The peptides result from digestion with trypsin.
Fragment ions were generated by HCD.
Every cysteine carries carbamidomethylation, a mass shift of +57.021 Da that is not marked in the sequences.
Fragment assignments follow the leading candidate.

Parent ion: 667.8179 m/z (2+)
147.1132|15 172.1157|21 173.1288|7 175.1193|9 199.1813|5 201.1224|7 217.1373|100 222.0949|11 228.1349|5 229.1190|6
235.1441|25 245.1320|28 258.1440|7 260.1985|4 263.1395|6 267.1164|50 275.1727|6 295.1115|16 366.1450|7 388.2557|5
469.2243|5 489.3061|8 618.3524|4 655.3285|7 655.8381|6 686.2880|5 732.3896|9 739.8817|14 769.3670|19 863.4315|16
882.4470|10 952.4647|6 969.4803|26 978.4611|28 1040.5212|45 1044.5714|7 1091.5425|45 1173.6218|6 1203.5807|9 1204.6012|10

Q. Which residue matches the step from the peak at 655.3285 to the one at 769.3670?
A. Gap of 114.0385 observed, consistent with residue mass 114.0429 for asparagine (N).

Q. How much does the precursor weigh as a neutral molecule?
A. 1333.621 Da, from (m/z − 1.00728) × 2.

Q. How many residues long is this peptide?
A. Peptide length = 11 residues.

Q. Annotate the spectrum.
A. [(175.1193, "y1"), (267.1164, "a2"), (295.1115, "b2"), (366.1450, "b3"), (469.2243, "y3"), (655.3285, "y5"), (769.3670, "y6"), (882.4470, "y7"), (952.4647, "y8-NH3"), (969.4803, "y8"), (1040.5212, "y9"), (1203.5807, "y10")]

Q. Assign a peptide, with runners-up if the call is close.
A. MYASLNSVMYR, 99%

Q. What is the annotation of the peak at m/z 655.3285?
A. The peak at m/z 655.3285 is the ion y5, which here means the last 5 residues (SVMYR), charge 1+.